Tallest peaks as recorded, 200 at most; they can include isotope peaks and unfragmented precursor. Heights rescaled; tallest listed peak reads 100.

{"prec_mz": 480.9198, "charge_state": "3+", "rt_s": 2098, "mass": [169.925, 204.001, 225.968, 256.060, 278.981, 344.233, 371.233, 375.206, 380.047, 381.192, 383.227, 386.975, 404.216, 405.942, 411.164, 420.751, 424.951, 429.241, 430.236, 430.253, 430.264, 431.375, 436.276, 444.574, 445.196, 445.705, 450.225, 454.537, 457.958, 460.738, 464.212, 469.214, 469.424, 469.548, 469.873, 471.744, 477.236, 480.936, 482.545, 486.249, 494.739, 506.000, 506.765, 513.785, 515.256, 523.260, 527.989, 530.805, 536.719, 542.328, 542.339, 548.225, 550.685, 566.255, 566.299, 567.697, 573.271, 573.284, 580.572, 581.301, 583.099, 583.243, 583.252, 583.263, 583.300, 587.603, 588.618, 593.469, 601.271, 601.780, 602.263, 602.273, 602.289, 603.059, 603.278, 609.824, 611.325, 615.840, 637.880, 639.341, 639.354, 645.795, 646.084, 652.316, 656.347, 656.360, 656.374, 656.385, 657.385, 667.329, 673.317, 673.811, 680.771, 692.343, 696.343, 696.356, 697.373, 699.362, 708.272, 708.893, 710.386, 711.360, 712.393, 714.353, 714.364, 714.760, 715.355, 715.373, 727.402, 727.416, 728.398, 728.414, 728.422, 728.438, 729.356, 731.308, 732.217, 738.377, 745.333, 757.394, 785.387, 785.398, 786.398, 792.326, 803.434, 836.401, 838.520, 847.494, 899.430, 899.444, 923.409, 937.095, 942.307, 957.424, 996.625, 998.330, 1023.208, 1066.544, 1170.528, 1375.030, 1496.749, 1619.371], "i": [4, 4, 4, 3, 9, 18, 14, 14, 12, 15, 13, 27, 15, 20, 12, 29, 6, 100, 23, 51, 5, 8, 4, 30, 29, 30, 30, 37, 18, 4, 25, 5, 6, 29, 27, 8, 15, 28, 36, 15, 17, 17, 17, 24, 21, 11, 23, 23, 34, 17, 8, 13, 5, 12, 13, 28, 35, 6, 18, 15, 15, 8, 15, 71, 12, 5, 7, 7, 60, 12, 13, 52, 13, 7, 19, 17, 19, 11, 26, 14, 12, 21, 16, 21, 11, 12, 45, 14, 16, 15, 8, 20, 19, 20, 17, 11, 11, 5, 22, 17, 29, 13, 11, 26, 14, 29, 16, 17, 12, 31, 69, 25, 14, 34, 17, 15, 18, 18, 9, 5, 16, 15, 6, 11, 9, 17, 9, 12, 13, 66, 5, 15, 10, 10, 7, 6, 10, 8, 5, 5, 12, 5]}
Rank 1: GHFSATIANLPGQK, 90%
Mods: none | Error: -10.1 ppm | Matched intensity: 22% | Bond coverage: 5 of 13 | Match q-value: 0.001 | Organism: Candidatus Lokiarchaeum | Order not fixed by the main ion series: G1-T6, P11-K14
Ions assigned: 420.751 (y8^2) | 429.241 (y4) | 450.225 (b9^2) | 506.765 (b10^2) | 542.328 (y5) | 583.263 (b6-H2O) | 601.271 (b6) | 639.341 (y6-NH3) | 656.374 (y6) | 696.343 (b7-H2O) | 710.386 (y7-NH3) | 714.353 (b7) | 715.355 (b7 iso1) | 727.416 (y7) | 728.414 (y7 iso1) | 728.422 (y7 iso1) | 785.398 (b8) | 786.398 (b8 iso1) | 899.430 (b9)

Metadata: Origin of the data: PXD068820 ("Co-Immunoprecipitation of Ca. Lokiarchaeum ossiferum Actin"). The origin of the sample is Candidatus Lokiarchaeum ossiferum. Sample details: material: formaldehyde-crosslinked cell lysate; treatment: IgG beads (control); extract: immunoprecipitation, on-bead digest. Proteolysis: trypsin. The instrument used was timsTOF HT.